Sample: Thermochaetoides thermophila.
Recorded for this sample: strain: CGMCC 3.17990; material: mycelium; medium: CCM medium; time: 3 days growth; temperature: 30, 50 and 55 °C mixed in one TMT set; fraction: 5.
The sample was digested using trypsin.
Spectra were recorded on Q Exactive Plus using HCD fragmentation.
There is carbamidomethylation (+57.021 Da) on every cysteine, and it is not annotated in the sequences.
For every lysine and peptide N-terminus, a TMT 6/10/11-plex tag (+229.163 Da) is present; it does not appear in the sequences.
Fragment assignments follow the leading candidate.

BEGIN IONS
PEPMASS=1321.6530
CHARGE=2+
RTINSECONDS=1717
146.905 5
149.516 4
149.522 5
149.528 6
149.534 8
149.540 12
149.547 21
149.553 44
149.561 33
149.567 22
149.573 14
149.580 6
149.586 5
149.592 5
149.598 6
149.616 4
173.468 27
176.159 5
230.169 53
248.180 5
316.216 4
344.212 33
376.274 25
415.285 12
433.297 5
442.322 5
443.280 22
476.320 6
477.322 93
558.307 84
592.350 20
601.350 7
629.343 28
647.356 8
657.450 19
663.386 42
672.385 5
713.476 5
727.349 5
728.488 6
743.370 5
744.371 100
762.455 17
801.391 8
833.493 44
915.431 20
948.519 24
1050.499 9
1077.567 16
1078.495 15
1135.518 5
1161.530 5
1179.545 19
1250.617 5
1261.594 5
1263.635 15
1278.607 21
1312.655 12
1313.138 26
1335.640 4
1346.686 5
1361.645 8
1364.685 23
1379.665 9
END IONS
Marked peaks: 230.169 cleaved tag, 316.216 a1, 344.212 b1, 376.274 y1, 415.285 a2, 443.280 b2, 477.322 y2, 558.307 b3, 592.350 y3, 601.350 a4, 629.343 b4, 663.386 y4, 727.349 b5-NH3, 744.371 b5, 762.455 y5, 801.391 b6, 833.493 y6, 915.431 b7, 948.519 y7, 1050.499 a8, 1077.567 y8, 1078.495 b8, 1161.530 b9-H2O, 1179.545 b9, 1250.617 a10, 1261.594 b10-NH3, 1263.635 y9, 1278.607 b10, 1312.655 p-H2O++, 1313.138 p-NH3++, 1346.686 y10-H2O, 1361.645 b11-H2O, 1364.685 y10, 1379.665 b11
Interpretation: NVDAN(+0.98)GNYTVTWEDAVADTK
Match confidence: 99%
Chemical formula: C109[13C]8H178N26[15N]2O41; Monoisotopic mass: 2641.2913 Da; Intensity explained: 73%; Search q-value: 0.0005; Species: Chaetomium thermophilum; Measured neutral mass: 2641.291 Da